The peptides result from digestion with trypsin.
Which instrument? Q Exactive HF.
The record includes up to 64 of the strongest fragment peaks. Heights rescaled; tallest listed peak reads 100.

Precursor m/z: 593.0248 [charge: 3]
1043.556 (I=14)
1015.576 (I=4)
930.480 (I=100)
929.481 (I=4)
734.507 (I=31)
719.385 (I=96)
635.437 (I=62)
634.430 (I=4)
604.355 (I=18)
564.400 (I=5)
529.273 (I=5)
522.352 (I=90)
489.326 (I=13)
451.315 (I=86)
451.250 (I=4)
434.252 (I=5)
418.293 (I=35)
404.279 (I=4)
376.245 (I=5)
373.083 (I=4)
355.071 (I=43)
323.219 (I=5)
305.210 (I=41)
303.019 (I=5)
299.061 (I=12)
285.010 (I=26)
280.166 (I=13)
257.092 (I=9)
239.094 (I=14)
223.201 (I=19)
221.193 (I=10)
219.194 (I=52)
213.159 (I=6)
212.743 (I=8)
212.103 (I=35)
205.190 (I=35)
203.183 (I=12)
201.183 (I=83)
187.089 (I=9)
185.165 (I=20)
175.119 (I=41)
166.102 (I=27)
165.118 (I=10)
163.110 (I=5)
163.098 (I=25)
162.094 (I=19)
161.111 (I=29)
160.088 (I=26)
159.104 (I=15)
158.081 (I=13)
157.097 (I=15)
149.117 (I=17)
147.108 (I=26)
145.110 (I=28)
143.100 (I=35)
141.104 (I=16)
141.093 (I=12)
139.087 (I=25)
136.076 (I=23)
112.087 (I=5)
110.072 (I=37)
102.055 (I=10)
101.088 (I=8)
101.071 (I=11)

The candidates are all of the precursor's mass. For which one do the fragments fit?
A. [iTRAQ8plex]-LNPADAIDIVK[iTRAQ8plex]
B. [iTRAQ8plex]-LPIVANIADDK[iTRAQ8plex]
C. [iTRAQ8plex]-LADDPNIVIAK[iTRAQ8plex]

C, peptide [iTRAQ8plex]-LADDPNIVIAK[iTRAQ8plex]. b and y ions matched to peaks: 2 for A, 2 for B and 10 for C.

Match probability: 99%
Interpreted peaks: 451.315 (y1) | 522.352 (y2) | 635.437 (y3) | 734.507 (y4) | 418.293 (b1) | 489.326 (b2) | 604.355 (b3) | 719.385 (b4) | 930.480 (b6) | 1043.556 (b7) | 305.210 (intact tag)